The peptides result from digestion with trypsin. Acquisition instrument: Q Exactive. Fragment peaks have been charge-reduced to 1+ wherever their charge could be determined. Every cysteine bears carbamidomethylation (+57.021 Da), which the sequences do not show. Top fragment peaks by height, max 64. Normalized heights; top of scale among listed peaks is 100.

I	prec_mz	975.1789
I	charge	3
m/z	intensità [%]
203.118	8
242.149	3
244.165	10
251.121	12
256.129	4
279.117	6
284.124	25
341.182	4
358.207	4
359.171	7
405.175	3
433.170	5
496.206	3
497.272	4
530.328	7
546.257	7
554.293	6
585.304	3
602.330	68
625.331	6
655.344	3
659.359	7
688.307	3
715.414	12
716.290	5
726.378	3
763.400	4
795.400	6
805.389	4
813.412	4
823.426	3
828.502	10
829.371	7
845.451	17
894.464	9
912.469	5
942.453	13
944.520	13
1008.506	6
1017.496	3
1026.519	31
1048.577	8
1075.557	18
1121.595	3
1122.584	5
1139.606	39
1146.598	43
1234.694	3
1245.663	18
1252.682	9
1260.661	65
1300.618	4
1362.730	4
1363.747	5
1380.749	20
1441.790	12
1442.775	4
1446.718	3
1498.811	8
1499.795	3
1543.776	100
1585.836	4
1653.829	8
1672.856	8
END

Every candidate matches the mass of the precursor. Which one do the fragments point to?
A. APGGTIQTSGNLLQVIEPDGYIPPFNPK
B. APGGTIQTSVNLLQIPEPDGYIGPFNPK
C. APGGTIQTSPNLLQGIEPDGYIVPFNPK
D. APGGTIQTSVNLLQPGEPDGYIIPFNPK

D: APGGTIQTSVNLLQPGEPDGYIIPFNPK.

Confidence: firm
Assigned peaks:
242.149: internal IQ
244.165: y2
284.124: internal PGE
341.182: y3-NH3
358.207: y3
359.171: internal PFN
433.170: internal PDGY
496.206: internal PGEPD
497.272: b6
546.257: internal PDGYI
554.293: internal PGGTIQ
585.304: y5-NH3
602.330: y5
625.331: b7
715.414: y6
726.378: b8
795.400: b9-H2O
813.412: b9
828.502: y7
894.464: b10-H2O
912.469: b10
1008.506: b11-H2O
1026.519: b11
1048.577: y9
1121.595: b12-H2O
1122.584: b12-NH3
1139.606: b12
1252.682: b13
1260.661: y11
1362.730: b14-H2O
1380.749: b14
1446.718: y13
1543.776: y14
1653.829: y15-H2O